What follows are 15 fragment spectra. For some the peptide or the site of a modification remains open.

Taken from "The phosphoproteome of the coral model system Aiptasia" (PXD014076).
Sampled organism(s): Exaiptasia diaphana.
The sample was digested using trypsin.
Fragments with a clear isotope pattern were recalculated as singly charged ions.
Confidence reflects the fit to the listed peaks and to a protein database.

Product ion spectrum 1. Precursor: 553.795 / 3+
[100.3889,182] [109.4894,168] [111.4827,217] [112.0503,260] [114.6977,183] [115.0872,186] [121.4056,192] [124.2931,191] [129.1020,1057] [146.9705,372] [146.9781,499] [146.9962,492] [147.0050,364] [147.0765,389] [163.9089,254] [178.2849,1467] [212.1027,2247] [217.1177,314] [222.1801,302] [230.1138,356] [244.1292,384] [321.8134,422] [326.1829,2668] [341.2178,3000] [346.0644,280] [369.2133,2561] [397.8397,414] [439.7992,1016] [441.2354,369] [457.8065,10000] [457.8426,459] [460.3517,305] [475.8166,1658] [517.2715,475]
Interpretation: no confident match

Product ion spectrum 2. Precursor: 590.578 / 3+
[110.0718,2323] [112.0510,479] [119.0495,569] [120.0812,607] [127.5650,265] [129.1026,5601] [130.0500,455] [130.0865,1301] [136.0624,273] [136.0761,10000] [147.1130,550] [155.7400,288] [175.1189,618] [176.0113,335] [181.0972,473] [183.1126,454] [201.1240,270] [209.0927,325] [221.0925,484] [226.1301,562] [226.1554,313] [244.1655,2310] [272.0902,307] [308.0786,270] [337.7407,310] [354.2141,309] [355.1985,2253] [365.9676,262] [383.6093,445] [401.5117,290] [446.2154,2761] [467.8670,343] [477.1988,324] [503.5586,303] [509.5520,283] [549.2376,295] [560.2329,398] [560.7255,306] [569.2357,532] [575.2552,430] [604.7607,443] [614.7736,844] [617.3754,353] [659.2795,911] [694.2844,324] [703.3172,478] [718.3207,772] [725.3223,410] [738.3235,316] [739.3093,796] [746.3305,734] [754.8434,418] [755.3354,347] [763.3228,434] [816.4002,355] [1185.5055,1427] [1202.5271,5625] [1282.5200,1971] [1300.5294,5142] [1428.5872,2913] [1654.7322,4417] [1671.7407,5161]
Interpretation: unknown

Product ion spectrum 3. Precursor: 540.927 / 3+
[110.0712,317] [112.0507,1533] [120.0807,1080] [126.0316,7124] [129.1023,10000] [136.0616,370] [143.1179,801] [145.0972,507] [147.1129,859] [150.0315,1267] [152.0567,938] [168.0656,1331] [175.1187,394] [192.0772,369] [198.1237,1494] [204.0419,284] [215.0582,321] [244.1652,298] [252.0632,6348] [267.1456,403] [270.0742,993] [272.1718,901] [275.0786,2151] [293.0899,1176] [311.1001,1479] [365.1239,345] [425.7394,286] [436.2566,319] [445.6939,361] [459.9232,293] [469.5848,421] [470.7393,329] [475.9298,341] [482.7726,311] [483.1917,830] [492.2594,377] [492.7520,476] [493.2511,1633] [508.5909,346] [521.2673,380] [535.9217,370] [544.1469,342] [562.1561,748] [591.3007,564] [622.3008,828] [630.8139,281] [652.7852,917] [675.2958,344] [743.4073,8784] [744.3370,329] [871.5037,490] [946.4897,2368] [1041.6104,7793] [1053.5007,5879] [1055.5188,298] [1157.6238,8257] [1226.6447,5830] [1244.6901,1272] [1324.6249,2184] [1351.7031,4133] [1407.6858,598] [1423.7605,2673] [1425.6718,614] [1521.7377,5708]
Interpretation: unassigned

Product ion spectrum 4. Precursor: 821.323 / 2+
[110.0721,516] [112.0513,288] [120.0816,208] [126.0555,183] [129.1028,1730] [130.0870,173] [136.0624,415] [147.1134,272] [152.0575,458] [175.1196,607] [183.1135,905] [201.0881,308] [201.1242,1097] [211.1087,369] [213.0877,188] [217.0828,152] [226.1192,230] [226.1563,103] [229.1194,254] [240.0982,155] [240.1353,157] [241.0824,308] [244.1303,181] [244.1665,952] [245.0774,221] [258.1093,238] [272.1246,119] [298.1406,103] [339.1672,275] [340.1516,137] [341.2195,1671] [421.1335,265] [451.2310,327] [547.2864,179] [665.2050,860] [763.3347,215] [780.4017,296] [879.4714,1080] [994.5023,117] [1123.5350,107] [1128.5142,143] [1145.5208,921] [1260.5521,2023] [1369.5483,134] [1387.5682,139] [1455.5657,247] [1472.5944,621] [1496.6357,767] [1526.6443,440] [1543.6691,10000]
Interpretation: unknown

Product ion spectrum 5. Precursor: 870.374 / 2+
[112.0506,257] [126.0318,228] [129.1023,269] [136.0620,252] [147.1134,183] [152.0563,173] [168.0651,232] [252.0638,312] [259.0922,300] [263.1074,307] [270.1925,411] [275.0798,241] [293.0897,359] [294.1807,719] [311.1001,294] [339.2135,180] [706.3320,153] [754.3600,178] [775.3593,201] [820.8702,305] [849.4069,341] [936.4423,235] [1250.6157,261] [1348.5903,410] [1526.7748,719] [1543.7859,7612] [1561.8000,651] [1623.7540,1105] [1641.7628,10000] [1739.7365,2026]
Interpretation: RIS(ph)TVS(ph)SPTQNDFK
How sure: 0.55
Runners-up: RIS(ph)T(ph)VSSPTQNDFK (confidence 0.20); RIST(ph)VS(ph)SPTQNDFK (confidence 0.10)
Localization is not certain.
Protein match: G-protein coupled receptors family 1 profile domain-containing protein (A0A913WR57); Species: Exaiptasia diaphana
Ions assigned for the leading candidate: [(147.1134, "y1+"), (294.1807, "y2+"), (849.4069, "y7+"), (936.4423, "y8+"), (270.1925, "b2+"), (129.1023, "y1-H2O+"), (339.2135, "b3-H3PO4+"), (706.3320, "b6-H3PO4+"), (1348.5903, "b12-H3PO4+"), (1739.7365, "parent+")]

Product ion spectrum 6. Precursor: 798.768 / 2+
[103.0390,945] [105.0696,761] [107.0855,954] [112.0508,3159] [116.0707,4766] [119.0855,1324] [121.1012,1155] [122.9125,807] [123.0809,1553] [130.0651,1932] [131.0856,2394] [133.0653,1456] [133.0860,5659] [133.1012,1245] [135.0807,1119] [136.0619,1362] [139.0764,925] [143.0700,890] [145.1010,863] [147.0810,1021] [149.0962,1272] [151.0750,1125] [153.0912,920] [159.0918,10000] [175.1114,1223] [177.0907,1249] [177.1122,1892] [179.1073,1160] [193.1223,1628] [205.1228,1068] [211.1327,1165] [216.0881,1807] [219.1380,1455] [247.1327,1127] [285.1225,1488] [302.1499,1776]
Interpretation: none found

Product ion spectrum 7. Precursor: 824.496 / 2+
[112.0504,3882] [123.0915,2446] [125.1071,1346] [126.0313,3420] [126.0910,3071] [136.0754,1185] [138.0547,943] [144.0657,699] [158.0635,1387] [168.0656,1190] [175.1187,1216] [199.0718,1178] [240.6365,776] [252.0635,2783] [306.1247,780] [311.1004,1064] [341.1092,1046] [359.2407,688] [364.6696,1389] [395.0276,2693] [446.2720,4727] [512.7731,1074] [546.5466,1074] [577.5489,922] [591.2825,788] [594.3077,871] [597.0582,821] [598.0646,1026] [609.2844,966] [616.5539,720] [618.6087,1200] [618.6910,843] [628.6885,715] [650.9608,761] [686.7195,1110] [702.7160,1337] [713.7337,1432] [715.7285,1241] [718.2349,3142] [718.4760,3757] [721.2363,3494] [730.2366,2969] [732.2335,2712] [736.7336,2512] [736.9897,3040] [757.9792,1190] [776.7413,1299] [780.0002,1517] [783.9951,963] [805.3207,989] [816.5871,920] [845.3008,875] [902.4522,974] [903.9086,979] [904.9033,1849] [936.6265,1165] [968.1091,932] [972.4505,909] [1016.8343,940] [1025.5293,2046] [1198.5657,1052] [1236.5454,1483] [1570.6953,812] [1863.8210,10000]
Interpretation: no confident match

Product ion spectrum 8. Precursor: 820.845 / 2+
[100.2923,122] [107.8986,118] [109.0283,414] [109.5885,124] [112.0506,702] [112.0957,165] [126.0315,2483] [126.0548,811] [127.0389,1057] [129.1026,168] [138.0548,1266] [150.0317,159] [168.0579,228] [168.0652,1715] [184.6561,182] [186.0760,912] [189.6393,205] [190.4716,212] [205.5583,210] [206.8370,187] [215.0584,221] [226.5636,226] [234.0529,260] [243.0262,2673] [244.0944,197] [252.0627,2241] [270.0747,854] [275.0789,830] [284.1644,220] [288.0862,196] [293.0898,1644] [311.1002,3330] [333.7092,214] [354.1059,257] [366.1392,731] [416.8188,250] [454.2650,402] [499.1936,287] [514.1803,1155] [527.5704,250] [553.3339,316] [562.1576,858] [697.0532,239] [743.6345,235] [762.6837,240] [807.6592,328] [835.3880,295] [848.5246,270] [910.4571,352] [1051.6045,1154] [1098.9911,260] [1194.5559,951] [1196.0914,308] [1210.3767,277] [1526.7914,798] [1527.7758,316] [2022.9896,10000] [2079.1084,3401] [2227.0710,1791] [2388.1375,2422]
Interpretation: no peptide assigned

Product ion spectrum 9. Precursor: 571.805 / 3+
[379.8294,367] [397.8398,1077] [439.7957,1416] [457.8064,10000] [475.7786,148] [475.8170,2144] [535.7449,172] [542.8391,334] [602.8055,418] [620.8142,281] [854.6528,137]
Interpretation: unknown

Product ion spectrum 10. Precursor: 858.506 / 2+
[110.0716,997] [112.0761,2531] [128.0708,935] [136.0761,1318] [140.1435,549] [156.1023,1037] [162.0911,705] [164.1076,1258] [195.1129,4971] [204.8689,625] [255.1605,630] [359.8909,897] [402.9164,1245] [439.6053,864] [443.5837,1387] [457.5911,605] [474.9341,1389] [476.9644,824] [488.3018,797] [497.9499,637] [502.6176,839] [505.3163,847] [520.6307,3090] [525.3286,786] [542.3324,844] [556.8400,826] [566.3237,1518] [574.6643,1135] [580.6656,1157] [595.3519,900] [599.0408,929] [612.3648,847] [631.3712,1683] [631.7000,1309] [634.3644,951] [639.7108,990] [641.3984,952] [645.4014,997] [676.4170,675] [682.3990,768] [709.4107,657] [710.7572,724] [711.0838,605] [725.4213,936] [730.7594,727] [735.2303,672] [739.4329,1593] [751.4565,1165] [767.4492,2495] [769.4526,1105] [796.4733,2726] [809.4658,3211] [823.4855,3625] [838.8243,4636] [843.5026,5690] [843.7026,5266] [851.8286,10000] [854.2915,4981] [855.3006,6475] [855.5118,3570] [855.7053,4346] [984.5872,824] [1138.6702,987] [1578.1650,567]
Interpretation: LIELVPGSGVFLSRTK
How sure: 0.35
Ions assigned: [(751.4565, "y6+"), (809.4658, "b8+")]

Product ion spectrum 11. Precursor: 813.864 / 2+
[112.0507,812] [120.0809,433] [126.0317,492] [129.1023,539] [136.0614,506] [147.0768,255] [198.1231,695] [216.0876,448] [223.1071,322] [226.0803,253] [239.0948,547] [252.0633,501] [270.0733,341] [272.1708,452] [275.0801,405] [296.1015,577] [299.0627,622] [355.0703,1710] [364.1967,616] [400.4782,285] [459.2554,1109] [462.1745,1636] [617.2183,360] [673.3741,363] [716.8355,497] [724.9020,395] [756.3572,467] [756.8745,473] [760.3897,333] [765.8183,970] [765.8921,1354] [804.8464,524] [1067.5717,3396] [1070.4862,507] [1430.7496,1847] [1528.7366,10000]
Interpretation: KS(ph)PS(ph)PPLTAEPSQK
How sure: 0.90
Calculated mass: 1625.7103 Da; Protein match: AAA+ ATPase domain-containing protein (A0A913XAQ5); Species: Exaiptasia diaphana; Residues the ladder does not order: K1-S2, P3-S4, P5-L7, T8-E10, P11-K14
Ions assigned: [(459.2554, "y4+"), (760.3897, "y7+"), (1067.5717, "y10+"), (296.1015, "b2+"), (129.1023, "y1-H2O+"), (198.1231, "b2-H3PO4+"), (462.1745, "b4-H3PO4+"), (1070.4862, "b10-H3PO4+"), (804.8464, "parent-H2O++")]

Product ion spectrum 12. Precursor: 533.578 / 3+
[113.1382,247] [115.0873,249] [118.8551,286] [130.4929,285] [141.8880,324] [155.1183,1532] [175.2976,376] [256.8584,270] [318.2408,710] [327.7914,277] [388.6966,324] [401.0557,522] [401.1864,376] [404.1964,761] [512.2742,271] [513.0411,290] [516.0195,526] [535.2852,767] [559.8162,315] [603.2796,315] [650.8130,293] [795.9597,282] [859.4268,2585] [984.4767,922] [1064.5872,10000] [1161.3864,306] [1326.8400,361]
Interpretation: unknown

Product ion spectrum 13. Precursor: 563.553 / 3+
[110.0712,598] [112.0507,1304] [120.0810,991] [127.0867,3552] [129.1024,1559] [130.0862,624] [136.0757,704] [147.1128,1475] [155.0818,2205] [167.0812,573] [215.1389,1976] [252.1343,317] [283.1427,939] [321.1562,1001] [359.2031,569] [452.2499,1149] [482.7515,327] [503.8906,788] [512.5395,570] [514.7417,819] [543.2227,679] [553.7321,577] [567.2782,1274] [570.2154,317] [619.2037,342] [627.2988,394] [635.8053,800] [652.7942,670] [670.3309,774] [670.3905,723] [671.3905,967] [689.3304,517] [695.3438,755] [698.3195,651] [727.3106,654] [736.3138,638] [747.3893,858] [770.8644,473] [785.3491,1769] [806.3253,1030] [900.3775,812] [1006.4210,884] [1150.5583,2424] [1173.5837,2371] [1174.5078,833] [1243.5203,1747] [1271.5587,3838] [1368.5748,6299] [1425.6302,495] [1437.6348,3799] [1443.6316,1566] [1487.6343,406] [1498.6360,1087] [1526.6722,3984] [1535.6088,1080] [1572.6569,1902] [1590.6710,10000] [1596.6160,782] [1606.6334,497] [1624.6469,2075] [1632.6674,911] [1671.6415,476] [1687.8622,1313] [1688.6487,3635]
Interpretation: M(ox)SLHS(ph)HDSMDFSAK
How sure: 0.95
Calculated mass: 1687.6372 Da; Residues the ladder does not order: M1-H6, F11-A13
Ions assigned: [(147.1128, "y1+"), (452.2499, "y4+"), (567.2782, "y5+"), (698.3195, "y6+"), (785.3491, "y7+"), (900.3775, "y8+"), (619.2037, "b10++"), (129.1024, "y1-H2O+"), (130.0862, "y1-NH3+"), (553.7321, "y10-H3PO4++"), (1243.5203, "y11-H3PO4+"), (1443.6316, "y13-H3PO4+"), (806.3253, "b7-H3PO4+"), (570.2154, "b10-H3PO4++"), (1688.6487, "parent+"), (110.0712, "Imm-H"), (120.0810, "Imm-F")]

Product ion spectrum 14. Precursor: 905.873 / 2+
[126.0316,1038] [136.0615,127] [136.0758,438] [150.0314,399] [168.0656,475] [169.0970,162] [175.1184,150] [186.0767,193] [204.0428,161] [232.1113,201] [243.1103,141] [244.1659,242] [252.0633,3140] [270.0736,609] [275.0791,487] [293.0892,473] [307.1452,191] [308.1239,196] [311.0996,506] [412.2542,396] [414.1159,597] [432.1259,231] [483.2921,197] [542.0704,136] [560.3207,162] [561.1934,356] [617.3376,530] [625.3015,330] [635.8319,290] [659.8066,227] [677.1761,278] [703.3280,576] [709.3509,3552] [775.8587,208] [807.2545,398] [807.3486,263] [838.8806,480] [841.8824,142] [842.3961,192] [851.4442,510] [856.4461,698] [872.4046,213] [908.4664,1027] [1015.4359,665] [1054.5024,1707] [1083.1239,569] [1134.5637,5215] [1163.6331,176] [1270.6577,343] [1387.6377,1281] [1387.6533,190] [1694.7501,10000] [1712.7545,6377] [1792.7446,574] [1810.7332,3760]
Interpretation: SGYSS(ph)DPEGPHGGTLNR
How sure: 0.90
Runners-up: SGYS(ph)SDPEGPHGGTLNR (confidence 0.05)
Localization is not certain.
Calculated mass: 1809.7319 Da; Residues the ladder does not order: S1-Y3, S4-S5, P7-E8, P10-H11, G13-N16
Ions assigned for the leading candidate: [(175.1184, "y1+"), (560.3207, "y5+"), (617.3376, "y6+"), (851.4442, "y8+"), (908.4664, "y9+"), (1134.5637, "y11+"), (625.3015, "y12++"), (308.1239, "b3+"), (677.1761, "b6+"), (659.8066, "y13-H3PO4++"), (703.3280, "y14-H3PO4++"), (1810.7332, "parent+"), (136.0758, "Imm-Y")]

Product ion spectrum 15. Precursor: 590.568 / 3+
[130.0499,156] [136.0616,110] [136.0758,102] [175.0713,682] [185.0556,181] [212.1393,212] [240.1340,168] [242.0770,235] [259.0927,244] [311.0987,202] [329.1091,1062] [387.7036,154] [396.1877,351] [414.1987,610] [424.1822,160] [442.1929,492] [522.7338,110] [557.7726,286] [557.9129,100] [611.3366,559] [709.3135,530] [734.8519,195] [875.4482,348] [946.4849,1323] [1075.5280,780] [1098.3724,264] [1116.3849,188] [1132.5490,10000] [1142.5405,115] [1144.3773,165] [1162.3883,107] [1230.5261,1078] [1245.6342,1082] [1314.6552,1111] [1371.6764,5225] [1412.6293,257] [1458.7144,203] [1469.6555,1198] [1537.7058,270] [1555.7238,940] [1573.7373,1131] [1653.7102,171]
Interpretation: DS(ph)GSIGEATYPGRGS(ph)R
How sure: 0.65
Runners-up: DSGS(ph)IGEATYPGRGS(ph)R (confidence 0.30)
Localization is not certain.
Protein match: G-protein coupled receptors family 1 profile domain-containing protein (A0A913X7H3); Species: Exaiptasia diaphana
Ions assigned for the leading candidate: [(709.3135, "y6+"), (522.7338, "y9++"), (1230.5261, "y11+"), (611.3366, "y6-H3PO4+"), (387.7036, "y7-H3PO4++"), (875.4482, "y8-H3PO4+"), (946.4849, "y9-H3PO4+"), (1075.5280, "y10-H3PO4+"), (1132.5490, "y11-H3PO4+"), (1245.6342, "y12-H3PO4+"), (1412.6293, "y13-H2O+"), (1469.6555, "y14-H2O+"), (185.0556, "b2-H3PO4+"), (242.0770, "b3-H3PO4+"), (329.1091, "b4-H3PO4+"), (442.1929, "b5-H3PO4+"), (557.9129, "parent-H3PO4+++"), (136.0758, "Imm-Y")]